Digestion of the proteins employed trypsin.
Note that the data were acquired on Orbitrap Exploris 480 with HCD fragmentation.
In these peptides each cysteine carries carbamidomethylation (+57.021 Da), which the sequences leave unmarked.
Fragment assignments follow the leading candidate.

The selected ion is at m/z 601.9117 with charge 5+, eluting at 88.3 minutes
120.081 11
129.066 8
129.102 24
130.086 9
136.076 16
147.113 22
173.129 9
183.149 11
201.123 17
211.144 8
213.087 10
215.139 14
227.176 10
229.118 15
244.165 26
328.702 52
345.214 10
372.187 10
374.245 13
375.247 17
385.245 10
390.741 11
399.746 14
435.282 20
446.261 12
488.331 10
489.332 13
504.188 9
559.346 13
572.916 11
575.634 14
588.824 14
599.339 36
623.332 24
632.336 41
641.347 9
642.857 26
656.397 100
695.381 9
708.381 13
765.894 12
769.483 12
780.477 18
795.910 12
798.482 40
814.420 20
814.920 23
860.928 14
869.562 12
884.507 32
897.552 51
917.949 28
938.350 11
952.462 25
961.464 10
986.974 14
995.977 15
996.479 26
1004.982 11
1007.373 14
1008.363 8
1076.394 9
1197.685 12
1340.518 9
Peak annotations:
147.113 y1 +K
244.165 y2 +P
345.214 y3 +T
446.261 y4 +T
559.346 y5 +L
656.397 y6 +P
328.702 y6²⁺
769.483 y7 +L
385.245 y7²⁺
884.507 y8 +D
215.139 b2 +IT
798.482 b7
399.746 b7²⁺
897.552 b8 +V
695.381 b12²⁺
860.928 b15²⁺ +TDD
917.949 b16²⁺ +N
961.464 b17²⁺ +S
1004.982 b18²⁺ +S
129.102 y1-H2O
130.086 y1-NH3
780.477 b7-H2O
390.741 b7-H2O²⁺
952.462 b17-H2O²⁺
995.977 b18-H2O²⁺
869.562 a8
173.129 int. SI-CO
183.149 int. LP-CO
201.123 int. SI
211.144 int. LP
229.118 int. ID
996.479 b18-H2O²⁺ isotope
Candidates, best first: {"ITLRLNSVPEEHTDDNSSIDLPLTTPK": "99%"}
Mods: none
Theoretical neutral mass: 3004.5353 Da
Cleavages seen: 16 of 26
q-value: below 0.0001
Measured neutral mass: 3004.522 Da
Order taken from the database: I1-T2, L3-S7, P9-H12, T13-D15